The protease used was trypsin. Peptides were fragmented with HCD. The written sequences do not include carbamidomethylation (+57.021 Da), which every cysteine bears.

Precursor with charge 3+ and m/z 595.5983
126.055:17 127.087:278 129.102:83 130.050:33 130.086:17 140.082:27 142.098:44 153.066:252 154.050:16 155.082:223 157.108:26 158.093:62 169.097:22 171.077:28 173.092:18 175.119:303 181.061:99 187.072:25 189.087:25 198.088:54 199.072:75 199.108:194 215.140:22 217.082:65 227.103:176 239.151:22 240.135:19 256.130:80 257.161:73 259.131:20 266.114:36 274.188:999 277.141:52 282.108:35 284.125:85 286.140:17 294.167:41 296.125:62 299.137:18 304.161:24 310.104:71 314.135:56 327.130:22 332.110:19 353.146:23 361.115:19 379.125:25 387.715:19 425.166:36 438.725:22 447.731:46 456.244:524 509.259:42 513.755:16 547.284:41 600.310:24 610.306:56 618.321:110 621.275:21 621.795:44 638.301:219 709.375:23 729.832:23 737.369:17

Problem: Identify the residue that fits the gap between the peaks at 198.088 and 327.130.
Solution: The residue matching the gap of 129.042 is glutamate (E), residue mass 129.043.

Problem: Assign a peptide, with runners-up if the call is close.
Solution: [Carbamyl]-GPESESEDHRASGEVR 99%

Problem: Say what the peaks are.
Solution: y1-H2O (157.11) | y1-NH3 (158.09) | y1 (175.12) | internal-GE (187.07) | internal-ES-CO (189.09) | b2 (198.09) | internal-ES-H2O (199.07) | internal-PE-CO (199.11) | internal-ES (217.08) | internal-PE (227.10) | y2-NH3 (257.16) | y2 (274.19) | internal-GEV (286.14) | internal-HR (294.17) | internal-PES-H2O (296.13) | a3 (299.14) | internal-PES (314.14) | b3 (327.13) | internal-SED (332.11) | y7^2 (387.72) | y8-NH3^2 (447.73) | y8^2 (456.24) | y9^2 (513.76) | y5 (547.28) | y6-H2O (600.31) | y6 (618.32) | y11^2 (621.80) | y13^2 (729.83)

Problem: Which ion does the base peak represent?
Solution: m/z 274.188: y2, the last 2 residues (VR), charge 1+.

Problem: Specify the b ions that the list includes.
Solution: b2 and b3.

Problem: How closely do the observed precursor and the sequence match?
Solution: Calculated m/z: 595.5980; error: +0.5 ppm.